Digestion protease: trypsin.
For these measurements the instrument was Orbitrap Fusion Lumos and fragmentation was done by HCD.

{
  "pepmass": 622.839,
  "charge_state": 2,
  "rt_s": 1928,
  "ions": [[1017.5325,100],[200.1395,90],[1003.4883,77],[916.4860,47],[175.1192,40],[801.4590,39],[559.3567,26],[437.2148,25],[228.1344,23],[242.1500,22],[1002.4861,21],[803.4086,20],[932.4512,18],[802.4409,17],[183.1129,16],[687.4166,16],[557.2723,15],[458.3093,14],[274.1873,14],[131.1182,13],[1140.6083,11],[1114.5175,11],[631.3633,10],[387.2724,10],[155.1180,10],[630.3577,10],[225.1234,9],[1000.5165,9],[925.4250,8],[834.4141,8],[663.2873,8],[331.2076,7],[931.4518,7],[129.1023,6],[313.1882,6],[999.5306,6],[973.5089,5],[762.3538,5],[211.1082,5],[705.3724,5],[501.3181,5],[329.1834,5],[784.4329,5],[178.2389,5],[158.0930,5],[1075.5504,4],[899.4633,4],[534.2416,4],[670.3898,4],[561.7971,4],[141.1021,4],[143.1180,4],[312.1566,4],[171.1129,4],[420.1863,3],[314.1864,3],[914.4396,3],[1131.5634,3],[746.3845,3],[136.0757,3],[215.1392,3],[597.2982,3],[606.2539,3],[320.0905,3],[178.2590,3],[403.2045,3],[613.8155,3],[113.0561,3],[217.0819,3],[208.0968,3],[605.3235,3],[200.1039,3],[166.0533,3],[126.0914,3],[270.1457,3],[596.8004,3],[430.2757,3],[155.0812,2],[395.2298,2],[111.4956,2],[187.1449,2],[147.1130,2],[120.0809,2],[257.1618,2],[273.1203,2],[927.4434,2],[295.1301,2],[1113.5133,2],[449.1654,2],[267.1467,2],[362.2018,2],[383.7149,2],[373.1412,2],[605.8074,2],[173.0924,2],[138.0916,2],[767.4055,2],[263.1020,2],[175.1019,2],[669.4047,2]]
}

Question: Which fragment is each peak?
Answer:
internal-TA-H2O	155.0812
y1-NH3	158.0930
internal-TA	173.0924
y1	175.1192
internal-LT-CO	187.1449
a2	200.1395
b2-NH3	211.1082
internal-LT	215.1392
internal-TD	217.0819
b2	228.1344
y2-NH3	257.1618
y2	274.1873
b3-NH3	312.1566
b3	329.1834
y3	387.2724
y4	458.3093
y5	559.3567
y6-H2O	669.4047
y6-NH3	670.3898
y6	687.4166
y7-NH3	784.4329
y7	801.4590
y8-NH3	899.4633
y8	916.4860
y9-H2O	999.5306
y9-NH3	1000.5165
y9	1017.5325

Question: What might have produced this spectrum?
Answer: NLTDNQTAIVR [fairly confident]

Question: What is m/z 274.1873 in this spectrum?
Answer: The ion y2 accounts for m/z 274.1873: the last 2 residues (VR), charge 1+.

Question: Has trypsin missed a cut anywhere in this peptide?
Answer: No, none.